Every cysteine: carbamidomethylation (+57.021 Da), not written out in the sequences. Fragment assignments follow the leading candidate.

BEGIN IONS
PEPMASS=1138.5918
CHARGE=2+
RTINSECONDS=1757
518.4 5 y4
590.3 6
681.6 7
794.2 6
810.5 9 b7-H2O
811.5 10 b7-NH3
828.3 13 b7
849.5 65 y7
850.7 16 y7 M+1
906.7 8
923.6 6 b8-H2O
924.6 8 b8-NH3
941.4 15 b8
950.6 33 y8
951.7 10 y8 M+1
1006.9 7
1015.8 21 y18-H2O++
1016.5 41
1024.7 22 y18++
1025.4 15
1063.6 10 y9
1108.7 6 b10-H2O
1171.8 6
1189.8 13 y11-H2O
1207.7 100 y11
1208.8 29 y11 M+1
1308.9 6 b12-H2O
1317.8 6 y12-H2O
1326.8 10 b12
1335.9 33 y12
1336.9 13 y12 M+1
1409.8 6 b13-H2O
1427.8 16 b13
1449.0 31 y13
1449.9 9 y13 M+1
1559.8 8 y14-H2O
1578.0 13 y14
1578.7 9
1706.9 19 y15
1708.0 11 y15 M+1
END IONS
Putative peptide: IDQNVEELKGSLTPYAEELK
Confidence: 99%
Calculated mass: 2275.1584 Da
Matched intensity: 84%
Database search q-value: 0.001
Order not fixed by the main ion series: I1-D2, Q3-V5, G10-S11, P14-A16, E17-K20

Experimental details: Protease: trypsin. Mass spectrometer: LTQ Orbitrap. Fragmentation method: CID. The fragment scans are low resolution (about ±0.5 m/z).